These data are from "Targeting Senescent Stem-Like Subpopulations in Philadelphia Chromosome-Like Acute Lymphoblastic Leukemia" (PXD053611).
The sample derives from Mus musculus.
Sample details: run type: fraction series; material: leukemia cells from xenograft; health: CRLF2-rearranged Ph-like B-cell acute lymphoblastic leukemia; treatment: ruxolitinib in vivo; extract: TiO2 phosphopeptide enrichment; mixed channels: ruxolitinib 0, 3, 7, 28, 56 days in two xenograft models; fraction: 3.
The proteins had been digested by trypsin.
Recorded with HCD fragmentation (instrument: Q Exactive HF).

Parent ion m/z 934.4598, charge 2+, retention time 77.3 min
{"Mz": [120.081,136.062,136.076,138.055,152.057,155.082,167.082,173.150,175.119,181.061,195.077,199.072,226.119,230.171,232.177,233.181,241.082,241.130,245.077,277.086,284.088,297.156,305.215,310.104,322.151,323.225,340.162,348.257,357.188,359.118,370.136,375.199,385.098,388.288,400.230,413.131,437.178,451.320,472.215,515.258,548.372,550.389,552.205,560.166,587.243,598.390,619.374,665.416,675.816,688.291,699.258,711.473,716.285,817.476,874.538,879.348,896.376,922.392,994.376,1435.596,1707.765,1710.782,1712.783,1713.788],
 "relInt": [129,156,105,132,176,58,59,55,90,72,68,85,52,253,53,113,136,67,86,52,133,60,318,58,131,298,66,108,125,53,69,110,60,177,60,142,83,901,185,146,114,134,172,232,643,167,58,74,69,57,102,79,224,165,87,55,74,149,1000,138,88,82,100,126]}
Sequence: [Acetyl]-GTRDDEYDYLFK[TMTpro], confident, 99%
Molecular formula: C78[13C]7H123N17[15N]2O28
Calculated monoisotopic mass: 1866.8960 Da
Error: +4.8 ppm
Matched intensity: 46%
Cleavages seen: 9 of 11
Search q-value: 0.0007
Residues the ladder does not order: G1-R3
Ions assigned:
y1 +K[TMTpro]	451.320
y2 +F	598.390
y3 +L	711.473
y4 +Y	874.538
b3 +[Acetyl]-GTR	357.188
b4 +D	472.215
b5 +D	587.243
b6 +E	716.285
b7 +Y	879.348
b8 +D	994.376
b3-17	340.162
b6-17	699.258
a6	688.291
DE internal	245.077
F immonium	120.081
Y immonium	136.076
tag ion	305.215